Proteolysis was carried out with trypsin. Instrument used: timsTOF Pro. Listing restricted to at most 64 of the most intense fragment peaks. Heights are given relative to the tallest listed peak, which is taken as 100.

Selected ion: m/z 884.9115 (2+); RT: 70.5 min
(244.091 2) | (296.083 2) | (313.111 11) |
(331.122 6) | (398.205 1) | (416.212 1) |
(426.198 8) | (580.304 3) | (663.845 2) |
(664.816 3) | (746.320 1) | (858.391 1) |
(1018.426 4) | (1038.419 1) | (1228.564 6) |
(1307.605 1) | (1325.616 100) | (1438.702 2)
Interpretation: DQSIPPIC(+57.02)YDYEIR - almost certain
Modifications: carbamidomethylation on C8
Precursor mass error: -3.0 ppm
Residues the ladder does not order: D1-Q2, P6-I7, Y9-D10, Y11-R14
Annotation:
y4	580.304
y6	858.391
y7	1018.426
y9	1228.564
y10	1325.616
y11	1438.702
b2	244.091
b3	331.122
y10-H2O	1307.605
b3-H2O	313.111
b4-H2O	426.198